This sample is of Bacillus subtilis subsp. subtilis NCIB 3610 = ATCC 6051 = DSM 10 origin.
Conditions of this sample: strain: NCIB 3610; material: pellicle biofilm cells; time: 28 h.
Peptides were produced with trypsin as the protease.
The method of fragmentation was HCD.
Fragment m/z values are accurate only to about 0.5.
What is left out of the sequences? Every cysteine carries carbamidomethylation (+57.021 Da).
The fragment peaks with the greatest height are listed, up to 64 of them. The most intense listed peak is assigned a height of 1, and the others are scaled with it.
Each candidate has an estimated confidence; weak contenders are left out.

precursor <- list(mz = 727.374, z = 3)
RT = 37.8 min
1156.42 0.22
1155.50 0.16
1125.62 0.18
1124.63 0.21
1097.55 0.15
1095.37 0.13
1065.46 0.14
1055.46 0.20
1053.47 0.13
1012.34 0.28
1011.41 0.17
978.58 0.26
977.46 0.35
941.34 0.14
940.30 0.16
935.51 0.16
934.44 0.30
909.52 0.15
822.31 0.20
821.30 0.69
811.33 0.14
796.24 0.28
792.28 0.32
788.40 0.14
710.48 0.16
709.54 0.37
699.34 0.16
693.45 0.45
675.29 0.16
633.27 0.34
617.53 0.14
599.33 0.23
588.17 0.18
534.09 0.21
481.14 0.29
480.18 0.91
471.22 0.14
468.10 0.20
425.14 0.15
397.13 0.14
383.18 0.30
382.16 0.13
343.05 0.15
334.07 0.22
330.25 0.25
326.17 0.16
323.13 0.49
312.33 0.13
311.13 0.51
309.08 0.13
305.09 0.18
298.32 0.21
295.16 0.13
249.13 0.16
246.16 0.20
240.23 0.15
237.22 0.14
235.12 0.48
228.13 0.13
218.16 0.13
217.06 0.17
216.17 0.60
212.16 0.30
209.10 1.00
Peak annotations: 246.16: y(2) +VK, 383.18: y(3) +H, 480.18: y(4) +P, 821.30: y(7) +GFH, 934.44: y(8) +I, 1097.55: y(9) +Y, 209.10: b(2) +AH, 323.13: b(3) +N, 534.09: b(5) +PN, 633.27: b(6) +V, 796.24: b(7) +Y, 909.52: b(8) +L, 228.13: y(2)-H2O, 599.33: y(5)-H2O, 305.09: b(3)-H2O, 1065.46: b(10)-H2O, 295.16: a(3), 481.14: y(4) 13C, 822.31: y(7) 13C, 935.51: y(8) 13C
Best match: AHNPNVYLSSYIGFHPHVK [0.99]
Modified residues: none
Chemical formula: C102H146N28O26
Monoisotopic mass: 2179.0963 Da
Matched intensity: 41%
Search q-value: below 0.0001
Protein's organism: Bacillus subtilis
Precursor neutral mass: 2179.100 Da